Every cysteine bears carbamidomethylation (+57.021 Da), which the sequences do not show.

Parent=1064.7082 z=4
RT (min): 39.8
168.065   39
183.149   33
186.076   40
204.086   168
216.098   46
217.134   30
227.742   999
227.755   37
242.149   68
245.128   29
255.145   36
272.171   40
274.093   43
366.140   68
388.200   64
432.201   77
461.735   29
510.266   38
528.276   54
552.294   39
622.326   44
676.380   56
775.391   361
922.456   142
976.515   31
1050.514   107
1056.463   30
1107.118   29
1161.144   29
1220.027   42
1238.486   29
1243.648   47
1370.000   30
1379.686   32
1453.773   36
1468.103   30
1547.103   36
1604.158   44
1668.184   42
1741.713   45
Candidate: LQNTAPLECGQGFSQQDNGHCMDTNECIQFPFVCPR
P(correct): 0.60
Alternative assignments: other (0.40)
Neutral mass: 4254.804 Da
Matched peaks:
* 272.171 = y(2)
* 432.201 = y(3)
* 775.391 = y(6)
* 388.200 = y(6)^2+
* 922.456 = y(7)
* 461.735 = y(7)^2+
* 1050.514 = y(8)
* 242.149 = b(2)
* 528.276 = b(5)
* 1547.103 = b(27)^2+
* 255.145 = y(2)-17
* 510.266 = b(5)-18

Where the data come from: Proteolysis: trypsin. Fragment ions were generated by HCD.